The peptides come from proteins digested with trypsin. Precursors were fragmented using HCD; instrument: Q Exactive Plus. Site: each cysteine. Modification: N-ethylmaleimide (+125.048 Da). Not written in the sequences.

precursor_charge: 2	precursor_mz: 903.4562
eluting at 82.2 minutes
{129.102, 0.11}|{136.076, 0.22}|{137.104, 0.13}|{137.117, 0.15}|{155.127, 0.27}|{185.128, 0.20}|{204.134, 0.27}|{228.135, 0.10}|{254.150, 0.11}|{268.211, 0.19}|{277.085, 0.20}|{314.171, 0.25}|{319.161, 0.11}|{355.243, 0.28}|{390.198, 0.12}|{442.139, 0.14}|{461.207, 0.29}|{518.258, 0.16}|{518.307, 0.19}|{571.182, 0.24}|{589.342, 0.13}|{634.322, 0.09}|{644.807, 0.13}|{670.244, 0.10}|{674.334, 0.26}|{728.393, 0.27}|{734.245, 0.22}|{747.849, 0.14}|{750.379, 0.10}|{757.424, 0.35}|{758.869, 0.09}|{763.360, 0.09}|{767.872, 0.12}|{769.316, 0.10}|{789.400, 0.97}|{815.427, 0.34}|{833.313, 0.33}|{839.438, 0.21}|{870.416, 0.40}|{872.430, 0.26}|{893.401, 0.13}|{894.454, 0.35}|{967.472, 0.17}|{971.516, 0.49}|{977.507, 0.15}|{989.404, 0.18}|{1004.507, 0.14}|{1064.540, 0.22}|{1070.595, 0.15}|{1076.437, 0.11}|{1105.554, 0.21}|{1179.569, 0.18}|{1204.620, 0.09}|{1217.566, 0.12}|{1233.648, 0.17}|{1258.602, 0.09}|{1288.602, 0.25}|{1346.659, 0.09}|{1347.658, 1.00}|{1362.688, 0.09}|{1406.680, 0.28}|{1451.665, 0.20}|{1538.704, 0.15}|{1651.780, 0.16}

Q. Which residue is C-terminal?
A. Lysine (K)

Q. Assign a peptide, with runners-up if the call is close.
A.
  VESR[Label:13C(6)15N(4)]NELESYAYSLK[Label:13C(6)15N(2)]: 99%

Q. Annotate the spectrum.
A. imm. Y at 136.076 | y1-H2O at 137.117 | y1 at 155.127 | y2 at 268.211 | y3 at 355.243 | y4 at 518.307 | y5 at 589.342 | b11^2 at 644.807 | y13^2 at 789.400 | y7 at 839.438 | prec-H2O^2 at 894.454 | b8 at 967.472 | y9-NH3 at 1064.540 | b10 at 1217.566 | b11 at 1288.602 | b12 at 1451.665 | b13 at 1538.704 | b14 at 1651.780